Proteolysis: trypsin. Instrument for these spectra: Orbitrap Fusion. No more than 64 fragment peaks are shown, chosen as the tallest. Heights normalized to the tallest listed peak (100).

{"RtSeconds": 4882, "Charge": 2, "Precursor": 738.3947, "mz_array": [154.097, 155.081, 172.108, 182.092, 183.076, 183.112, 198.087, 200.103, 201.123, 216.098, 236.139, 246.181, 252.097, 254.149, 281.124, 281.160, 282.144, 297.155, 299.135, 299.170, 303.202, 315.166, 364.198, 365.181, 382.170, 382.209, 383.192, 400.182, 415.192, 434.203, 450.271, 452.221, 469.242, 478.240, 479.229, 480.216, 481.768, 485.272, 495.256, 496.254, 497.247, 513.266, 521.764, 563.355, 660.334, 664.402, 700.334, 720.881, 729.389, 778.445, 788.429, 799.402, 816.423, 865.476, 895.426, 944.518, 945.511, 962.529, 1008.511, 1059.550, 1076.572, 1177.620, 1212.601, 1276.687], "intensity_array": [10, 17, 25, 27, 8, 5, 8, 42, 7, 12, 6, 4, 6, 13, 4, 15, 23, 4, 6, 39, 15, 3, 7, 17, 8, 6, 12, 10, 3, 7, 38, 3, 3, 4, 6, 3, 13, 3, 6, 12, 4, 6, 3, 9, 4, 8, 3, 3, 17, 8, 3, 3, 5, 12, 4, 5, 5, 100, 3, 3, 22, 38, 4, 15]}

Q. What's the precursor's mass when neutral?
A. Neutral mass: 1474.775 Da; formula: (m/z − 1.00728) × 2.

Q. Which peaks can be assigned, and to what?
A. y(2) at 246.18 | y(3) at 303.20 | y(4) at 450.27 | y(5) at 563.36 | y(6) at 664.40 | y(7) at 778.45 | y(8) at 865.48 | y(9) at 962.53 | y(9)++ at 481.77 | y(10) at 1076.57 | y(11) at 1177.62 | y(12) at 1276.69 | b(2) at 200.10 | b(3) at 299.17 | y(9)-H2O at 944.52 | y(9)-NH3 at 945.51 | y(10)-NH3 at 1059.55 | b(2)-H2O at 182.09 | b(2)-NH3 at 183.08 | b(3)-H2O at 281.16 | b(3)-NH3 at 282.14 | b(4)-H2O at 382.21 | b(4)-NH3 at 383.19 | b(5)-H2O at 496.25 | b(9)-H2O at 895.43 | b(10)-H2O at 1008.51 | b(12)-H2O at 1212.60 | a(2) at 172.11 | parent-H2O++ at 729.39 | int VT-H2O at 183.11 | int TN-H2O at 198.09 | int VT at 201.12 | int TN at 216.10 | int NPS-H2O at 281.12 | int VTN-H2O at 297.16 | int NPS at 299.14 | int VTN at 315.17 | int TNPS at 400.18 | int PSNTI at 513.27 | int PSNTIF at 660.33

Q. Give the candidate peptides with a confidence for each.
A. QAVTNPSNTIFGVK 99%

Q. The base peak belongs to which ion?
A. m/z 962.529 corresponds to y(9), i.e. the last 9 residues (PSNTIFGVK), charge 1+.

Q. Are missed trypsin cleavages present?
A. Missed sites: 0.